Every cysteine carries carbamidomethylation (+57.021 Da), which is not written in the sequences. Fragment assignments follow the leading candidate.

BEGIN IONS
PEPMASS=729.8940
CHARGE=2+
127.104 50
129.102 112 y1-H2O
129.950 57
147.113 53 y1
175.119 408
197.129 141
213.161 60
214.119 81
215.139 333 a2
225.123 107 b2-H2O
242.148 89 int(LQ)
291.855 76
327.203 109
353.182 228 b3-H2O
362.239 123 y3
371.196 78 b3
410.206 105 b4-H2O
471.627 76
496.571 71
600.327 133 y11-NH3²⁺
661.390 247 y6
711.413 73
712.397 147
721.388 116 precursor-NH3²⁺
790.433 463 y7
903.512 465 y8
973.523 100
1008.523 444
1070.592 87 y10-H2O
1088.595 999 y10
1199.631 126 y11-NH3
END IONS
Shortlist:
#1 ELQGQIEADISKK (0.99)
Mods: none; Matched intensity: 67%; Bond coverage: 6 of 12; Protein match: CDK5RAP3-like protein (LOC113493437, A0A7E5VG05); Residues: 482-494; Species: Trichoplusia ni

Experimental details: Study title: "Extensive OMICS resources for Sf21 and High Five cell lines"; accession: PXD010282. Organisms in this study: Spodoptera frugiperda and Trichoplusia ni. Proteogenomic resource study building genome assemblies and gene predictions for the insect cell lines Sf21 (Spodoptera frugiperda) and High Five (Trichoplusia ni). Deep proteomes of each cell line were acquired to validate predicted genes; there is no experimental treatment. Conditions of this sample: strain: High Five; material: cells; extract: tryptic peptides, high pH reversed-phase prefractionated; method: MaxQuant Andromeda peak list, HCD FTMS. The enzyme used for digestion was trypsin. Charge deconvolution was applied to those fragments whose charge was readable.